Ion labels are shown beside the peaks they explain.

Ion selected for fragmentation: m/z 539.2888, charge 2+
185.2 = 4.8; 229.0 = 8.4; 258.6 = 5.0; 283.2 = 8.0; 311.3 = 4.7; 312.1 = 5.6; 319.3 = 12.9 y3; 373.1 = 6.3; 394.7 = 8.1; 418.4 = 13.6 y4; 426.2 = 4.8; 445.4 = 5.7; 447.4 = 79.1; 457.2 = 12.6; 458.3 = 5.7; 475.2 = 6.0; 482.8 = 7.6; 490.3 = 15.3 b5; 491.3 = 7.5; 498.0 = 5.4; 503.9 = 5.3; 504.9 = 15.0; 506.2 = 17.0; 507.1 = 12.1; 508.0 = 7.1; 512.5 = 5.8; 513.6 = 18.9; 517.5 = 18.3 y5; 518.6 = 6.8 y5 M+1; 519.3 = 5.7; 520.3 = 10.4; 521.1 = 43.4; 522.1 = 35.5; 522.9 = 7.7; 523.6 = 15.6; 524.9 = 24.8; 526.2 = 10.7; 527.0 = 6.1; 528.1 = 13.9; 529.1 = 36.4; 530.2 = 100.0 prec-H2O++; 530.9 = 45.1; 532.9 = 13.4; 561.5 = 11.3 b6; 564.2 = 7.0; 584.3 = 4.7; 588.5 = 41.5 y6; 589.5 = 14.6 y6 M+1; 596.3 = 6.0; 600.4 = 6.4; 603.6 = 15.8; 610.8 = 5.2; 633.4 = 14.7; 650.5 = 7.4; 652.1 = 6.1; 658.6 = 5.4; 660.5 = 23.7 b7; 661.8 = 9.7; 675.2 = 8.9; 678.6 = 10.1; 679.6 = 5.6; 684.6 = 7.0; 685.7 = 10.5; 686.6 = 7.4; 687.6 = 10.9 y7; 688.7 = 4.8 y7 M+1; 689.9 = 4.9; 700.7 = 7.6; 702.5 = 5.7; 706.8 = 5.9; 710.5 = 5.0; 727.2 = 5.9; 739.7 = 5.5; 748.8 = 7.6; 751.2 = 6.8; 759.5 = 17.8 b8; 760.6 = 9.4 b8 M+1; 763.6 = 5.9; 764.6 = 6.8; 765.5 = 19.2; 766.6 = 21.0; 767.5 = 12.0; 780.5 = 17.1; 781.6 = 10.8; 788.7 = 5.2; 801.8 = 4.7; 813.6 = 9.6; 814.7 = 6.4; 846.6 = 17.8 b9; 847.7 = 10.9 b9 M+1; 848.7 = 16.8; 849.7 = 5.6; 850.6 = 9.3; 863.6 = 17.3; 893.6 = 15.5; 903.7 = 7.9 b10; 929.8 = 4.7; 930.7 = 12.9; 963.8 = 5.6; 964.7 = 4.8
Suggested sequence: GGEFVAVVSGR [high]
Calculated monoisotopic mass: 1076.5615 Da | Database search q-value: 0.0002 | Measured neutral mass: 1076.563 Da

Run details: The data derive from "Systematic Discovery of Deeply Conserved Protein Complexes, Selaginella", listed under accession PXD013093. The origin of the sample is Selaginella moellendorffii. Conditions of this sample: run type: fraction series; material: green tissue; extract: native protein extract, size exclusion chromatography; fraction: SEC fraction 03. Protease: trypsin. The peptides were measured on Orbitrap Fusion Lumos. Expect fragment mass errors of up to 0.5 m/z.